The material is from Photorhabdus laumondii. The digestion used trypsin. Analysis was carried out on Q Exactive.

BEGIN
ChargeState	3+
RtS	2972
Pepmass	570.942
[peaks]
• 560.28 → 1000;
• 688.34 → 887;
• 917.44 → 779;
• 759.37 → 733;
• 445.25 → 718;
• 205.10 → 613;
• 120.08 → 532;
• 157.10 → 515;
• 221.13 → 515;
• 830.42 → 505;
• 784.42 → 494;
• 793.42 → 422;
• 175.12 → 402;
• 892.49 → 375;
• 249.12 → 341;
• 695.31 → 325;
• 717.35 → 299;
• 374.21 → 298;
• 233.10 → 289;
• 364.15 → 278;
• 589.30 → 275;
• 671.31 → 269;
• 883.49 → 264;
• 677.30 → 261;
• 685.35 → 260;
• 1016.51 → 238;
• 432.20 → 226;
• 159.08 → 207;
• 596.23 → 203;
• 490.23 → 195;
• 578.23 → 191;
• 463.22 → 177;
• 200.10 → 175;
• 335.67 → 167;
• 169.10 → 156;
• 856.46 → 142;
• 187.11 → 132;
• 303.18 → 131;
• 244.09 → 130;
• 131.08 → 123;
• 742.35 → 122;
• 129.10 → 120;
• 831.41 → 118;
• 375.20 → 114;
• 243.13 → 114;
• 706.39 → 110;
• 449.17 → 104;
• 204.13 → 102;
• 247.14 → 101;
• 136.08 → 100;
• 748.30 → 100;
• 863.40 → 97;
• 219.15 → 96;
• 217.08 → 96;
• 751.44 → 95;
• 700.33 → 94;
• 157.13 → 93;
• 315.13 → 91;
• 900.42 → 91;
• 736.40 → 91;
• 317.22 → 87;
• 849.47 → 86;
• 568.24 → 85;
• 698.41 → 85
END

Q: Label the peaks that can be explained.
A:
* 175.12 = y1+ +R
* 303.18 = y2+ +Q
* 374.21 = y3+ +A
* 445.25 = y4+ +A
* 560.28 = y5+ +D
* 688.34 = y6+ +Q
* 759.37 = y7+ +A
* 917.44 = y9+ +SA
* 1016.51 = y10+ +V
* 233.10 = b2+ +TM
* 449.17 = b4+ +TD
* 596.23 = b5+ +F
* 695.31 = b6+ +V
* 671.31 = y6-NH3+
* 335.67 = y6-H2O++
* 742.35 = y7-NH3+
* 900.42 = y9-NH3+
* 578.23 = b5-H2O+
* 677.30 = b6-H2O+
* 863.40 = b8-H2O+
* 205.10 = a2+
* 568.24 = a5+
* 131.08 = internal-SA-CO
* 159.08 = internal-SA
* 169.10 = internal-VS-H2O
* 187.11 = internal-VS
* 200.10 = internal-AQ
* 217.08 = internal-TD
* 219.15 = internal-FV-CO
* 244.09 = internal-QD
* 247.14 = internal-FV
* 315.13 = internal-AQD
* 364.15 = internal-TDF
* 463.22 = internal-TDFV
* 120.08 = Imm-F

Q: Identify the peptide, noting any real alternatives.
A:
- TMTDFVVSAAQDAAQR 0.99
Apparently also in the isolation window: KGDEIAAVVLQVDAER, charge 3, m/z 571.65; its peaks: y3+ 375.20, y4+ 490.23, y5+ 589.30, b7+ 685.35, y6+ 717.35, b8+ 784.42, b9+ 883.49